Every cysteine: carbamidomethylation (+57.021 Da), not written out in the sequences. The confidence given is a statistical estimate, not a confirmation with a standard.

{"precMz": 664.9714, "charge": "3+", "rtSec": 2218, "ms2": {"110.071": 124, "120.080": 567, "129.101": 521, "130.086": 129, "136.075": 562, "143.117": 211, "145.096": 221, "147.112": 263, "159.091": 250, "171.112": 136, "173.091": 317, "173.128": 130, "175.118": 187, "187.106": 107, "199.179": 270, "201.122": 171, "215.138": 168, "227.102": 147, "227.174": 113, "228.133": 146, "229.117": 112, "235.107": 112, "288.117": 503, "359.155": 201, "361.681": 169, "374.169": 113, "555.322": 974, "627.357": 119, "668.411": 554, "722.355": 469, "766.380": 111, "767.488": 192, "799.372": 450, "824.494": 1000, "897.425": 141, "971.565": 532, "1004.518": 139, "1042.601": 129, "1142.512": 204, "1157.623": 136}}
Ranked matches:
- MGIRPEDIDDEPEFMAK: 90%
Formula: C85H133N21O30S2; Theoretical neutral mass: 1991.8969 Da; Backbone bonds with an ion: 4 of 16; Order not fixed by the main ion series: M1-D7, I8-D10, P12-A16
Identified fragments: 120.080 (imm(F)); 129.101 (y1-H2O); 130.086 (y1-NH3); 147.112 (y1); 201.122 (y2-NH3); 361.681 (y6^2); 374.169 (int. PEF); 722.355 (y6); 799.372 (b7); 1142.512 (b10)

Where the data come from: Conditions of this sample: organism: human gut metagenome; material: feces (ex vivo cultured gut microbiota). Cleaved with trypsin. Fragmentation: HCD; instrument: Orbitrap Exploris 480.